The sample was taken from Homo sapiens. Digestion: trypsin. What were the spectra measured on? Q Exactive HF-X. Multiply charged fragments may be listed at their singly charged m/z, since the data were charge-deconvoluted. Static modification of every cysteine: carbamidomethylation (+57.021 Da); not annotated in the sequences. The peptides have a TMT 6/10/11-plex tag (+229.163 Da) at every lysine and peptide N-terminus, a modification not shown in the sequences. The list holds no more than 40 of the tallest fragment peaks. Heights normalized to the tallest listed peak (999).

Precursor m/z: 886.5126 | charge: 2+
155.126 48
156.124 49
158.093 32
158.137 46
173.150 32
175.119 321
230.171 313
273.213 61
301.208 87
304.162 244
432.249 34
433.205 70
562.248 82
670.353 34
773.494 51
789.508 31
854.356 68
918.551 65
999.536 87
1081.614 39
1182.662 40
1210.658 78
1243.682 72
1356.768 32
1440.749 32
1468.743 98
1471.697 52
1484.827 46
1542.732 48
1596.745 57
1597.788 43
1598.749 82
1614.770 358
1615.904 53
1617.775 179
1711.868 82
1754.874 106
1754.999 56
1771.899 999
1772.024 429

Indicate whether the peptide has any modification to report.
No, none.

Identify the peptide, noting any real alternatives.
AKDANNGNLQLR - 0.99

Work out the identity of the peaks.
y1 = 175.119, y9 = 999.536, b1 = 301.208, b3 = 773.494, b8 = 1243.682, b9 = 1356.768, b10 = 1484.827, y1-NH3 = 158.093, a1 = 273.213, precursor = 1772.024, intact tag = 230.171

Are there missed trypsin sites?
missed=1; after K2.